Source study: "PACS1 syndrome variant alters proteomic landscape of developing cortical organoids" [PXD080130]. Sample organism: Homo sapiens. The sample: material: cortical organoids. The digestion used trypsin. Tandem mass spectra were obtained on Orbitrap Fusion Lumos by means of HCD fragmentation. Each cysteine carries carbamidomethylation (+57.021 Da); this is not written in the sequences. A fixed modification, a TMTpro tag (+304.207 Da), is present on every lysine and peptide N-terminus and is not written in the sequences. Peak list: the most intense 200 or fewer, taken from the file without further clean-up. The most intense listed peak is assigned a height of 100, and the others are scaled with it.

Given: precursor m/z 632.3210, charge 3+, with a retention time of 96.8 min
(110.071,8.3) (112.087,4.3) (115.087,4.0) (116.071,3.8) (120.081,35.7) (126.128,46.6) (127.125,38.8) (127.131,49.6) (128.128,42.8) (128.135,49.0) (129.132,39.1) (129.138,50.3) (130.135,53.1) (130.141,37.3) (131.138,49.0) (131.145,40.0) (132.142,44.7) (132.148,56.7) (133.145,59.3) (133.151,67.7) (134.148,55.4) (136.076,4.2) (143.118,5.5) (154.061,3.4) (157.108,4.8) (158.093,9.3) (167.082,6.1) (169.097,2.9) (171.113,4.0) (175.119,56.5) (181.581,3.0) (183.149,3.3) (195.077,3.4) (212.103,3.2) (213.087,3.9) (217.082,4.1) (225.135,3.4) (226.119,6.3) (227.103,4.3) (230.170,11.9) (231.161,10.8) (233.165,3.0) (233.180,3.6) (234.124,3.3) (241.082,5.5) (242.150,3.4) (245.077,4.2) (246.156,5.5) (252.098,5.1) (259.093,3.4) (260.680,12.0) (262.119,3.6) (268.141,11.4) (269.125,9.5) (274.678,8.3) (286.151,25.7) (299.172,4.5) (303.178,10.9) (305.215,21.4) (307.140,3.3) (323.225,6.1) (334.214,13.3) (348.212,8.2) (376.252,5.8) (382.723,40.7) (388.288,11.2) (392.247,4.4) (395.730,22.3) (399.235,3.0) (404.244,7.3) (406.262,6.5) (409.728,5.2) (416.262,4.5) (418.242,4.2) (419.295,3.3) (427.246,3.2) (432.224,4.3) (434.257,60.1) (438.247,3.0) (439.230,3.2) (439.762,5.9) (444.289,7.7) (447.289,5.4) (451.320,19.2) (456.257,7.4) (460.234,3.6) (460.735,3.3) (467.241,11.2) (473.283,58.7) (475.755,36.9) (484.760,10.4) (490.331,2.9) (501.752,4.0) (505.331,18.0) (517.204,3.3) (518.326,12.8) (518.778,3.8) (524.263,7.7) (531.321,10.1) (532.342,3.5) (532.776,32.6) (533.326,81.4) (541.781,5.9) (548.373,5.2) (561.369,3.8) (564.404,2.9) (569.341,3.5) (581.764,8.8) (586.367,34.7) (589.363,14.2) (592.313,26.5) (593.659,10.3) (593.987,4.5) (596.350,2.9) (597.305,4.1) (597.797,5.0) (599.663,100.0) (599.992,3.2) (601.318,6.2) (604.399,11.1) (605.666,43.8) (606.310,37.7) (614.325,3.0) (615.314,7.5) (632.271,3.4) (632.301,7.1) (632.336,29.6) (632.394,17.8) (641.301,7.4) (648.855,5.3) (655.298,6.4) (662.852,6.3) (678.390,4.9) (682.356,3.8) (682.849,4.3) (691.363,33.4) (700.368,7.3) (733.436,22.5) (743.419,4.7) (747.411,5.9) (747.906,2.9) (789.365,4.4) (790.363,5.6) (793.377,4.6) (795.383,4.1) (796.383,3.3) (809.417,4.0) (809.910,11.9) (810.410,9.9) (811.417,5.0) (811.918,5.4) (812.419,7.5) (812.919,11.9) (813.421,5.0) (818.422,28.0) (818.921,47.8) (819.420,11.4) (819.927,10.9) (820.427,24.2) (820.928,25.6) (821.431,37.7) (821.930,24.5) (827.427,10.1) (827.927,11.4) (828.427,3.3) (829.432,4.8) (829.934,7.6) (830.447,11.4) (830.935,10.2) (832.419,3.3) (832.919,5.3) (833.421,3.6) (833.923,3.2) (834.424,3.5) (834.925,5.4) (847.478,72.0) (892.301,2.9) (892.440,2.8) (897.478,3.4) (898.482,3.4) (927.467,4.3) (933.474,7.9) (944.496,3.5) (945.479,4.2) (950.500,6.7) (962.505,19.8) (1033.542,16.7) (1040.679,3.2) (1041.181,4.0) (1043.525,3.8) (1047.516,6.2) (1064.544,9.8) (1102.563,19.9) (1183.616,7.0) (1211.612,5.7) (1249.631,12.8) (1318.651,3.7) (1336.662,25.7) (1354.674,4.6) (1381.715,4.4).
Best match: RSFS(+79.97)ADNFIGIQR (near certain, 99%)
Modified residues: phosphorylation on S4 | Formula: C74[13C]7H129N22[15N]2O26P | Calculated mass: 1893.9423 Da | Explained intensity: 59% | Cleavages seen: 12 of 12 | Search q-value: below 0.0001 | From protein: Cyclin-Y-like protein 1 (CCNYL1, Q8N7R7) | Location: 341-353 | Taxon: Homo sapiens | Residues the ladder does not order: none
Fragment annotation: 175.119 y1, 303.178 y2, 416.262 y3, 473.283 y4, 586.367 y5, 733.436 y6, 847.478 y7, 962.505 y8, 1033.542 y9, 231.161 b1^2, 274.678 b2^2, 348.212 b3^2, 581.764 b7^2, 655.298 b8^2, 157.108 y1-H2O, 158.093 y1-NH3, 286.151 y2-NH3, 399.235 y3-NH3, 456.257 y4-NH3, 569.341 y5-NH3, 830.447 y7-NH3, 944.496 y8-H2O, 945.479 y8-NH3, 1102.563 y10-H3PO4, 1249.631 y11-H3PO4, 1336.662 y12-H3PO4, 531.321 b2-NH3, 678.390 b3-NH3, 382.723 b4-H3PO4^2, 418.242 b5-H3PO4^2, 950.500 b6-H3PO4, 475.755 b6-H3PO4^2, 1064.544 b7-H3PO4, 532.776 b7-H3PO4^2, 1211.612 b8-H3PO4, 606.310 b8-H3PO4^2, 662.852 b9-H3PO4^2, 1381.715 b10-H3PO4, 691.363 b10-H3PO4^2, 599.663 precursor-H3PO4^3, 143.118 int IG-CO, 171.113 int IG, 234.124 int NF-CO, 242.150 int IQ, 262.119 int NF, 299.172 int GIQ, 432.224 int NFIG, 112.087 immonium R-NH3, 120.081 immonium F, 305.215 whole tag, 126.128 tag reporter, 127.125 tag reporter, 127.131 tag reporter, 128.128 tag reporter, 128.135 tag reporter, 129.132 tag reporter, 129.138 tag reporter, 130.135 tag reporter, 130.141 tag reporter, 131.138 tag reporter, 131.145 tag reporter, 132.142 tag reporter, 132.148 tag reporter, 133.145 tag reporter, 133.151 tag reporter, 134.148 tag reporter, 599.992 precursor-H3PO4^3 iso1